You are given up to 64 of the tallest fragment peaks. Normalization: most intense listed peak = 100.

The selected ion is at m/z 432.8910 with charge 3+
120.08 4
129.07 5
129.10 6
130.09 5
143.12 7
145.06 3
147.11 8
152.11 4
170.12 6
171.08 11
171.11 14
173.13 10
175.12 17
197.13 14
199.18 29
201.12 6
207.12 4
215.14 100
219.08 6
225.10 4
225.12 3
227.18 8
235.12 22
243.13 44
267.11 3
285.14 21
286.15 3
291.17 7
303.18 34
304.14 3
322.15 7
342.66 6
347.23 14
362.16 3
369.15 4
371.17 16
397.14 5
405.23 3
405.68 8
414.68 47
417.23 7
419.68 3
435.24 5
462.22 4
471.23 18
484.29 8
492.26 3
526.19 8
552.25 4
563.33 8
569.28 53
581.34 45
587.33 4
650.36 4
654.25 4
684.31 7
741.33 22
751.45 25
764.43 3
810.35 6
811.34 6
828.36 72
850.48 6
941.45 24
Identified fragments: y1 +R at 175.12, y2 +Q at 303.18, y4 +HE at 569.28, y4²⁺ at 285.14, y5 +D at 684.31, y5²⁺ at 342.66, y6 +G at 741.33, y6²⁺ at 371.17, y7 +S at 828.36, y7²⁺ at 414.68, y8 +L at 941.45, y8²⁺ at 471.23, b2 +LE at 243.13, y2-NH3 at 286.15, y4-NH3 at 552.25, y6-H2O²⁺ at 362.16, y7-H2O at 810.35, y7-NH3 at 811.34, y7-H2O²⁺ at 405.68, y8-H2O²⁺ at 462.22, b2-H2O at 225.12, a2 at 215.14, int(SG) at 145.06, int(LS-CO) at 173.13, int(IL-CO) at 199.18, int(LS) at 201.12, int(IL) at 227.18, int(HE) at 267.11, int(SGDH) at 397.14
Top candidate: LEILSGDHEQR - high
Modifications: none
Calculated mass: 1295.6470 Da
Explained intensity: 67%
Cleavages seen: 8 of 10
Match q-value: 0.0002
Protein: La-related protein 7 (LARP7, Q4G0J3)
Organism: Homo sapiens
Probable second peptide in the scan: IGLPHSIK, charge 2, m/z 432.77; its peaks: y1 at 147.11, b2 at 171.11, y3 at 347.23, y4 at 484.29, y5 at 581.34, y7 at 751.45

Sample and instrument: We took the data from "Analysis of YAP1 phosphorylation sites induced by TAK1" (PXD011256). Taxon: Homo sapiens. The sample: strain: HEK293T; material: cells; genotype: Flag-YAP with HA-TAK1 overexpression; extract: anti-Flag immunoprecipitate (YAP). The proteins had been digested by trypsin. Data were collected with HCD fragmentation on LTQ Orbitrap Elite.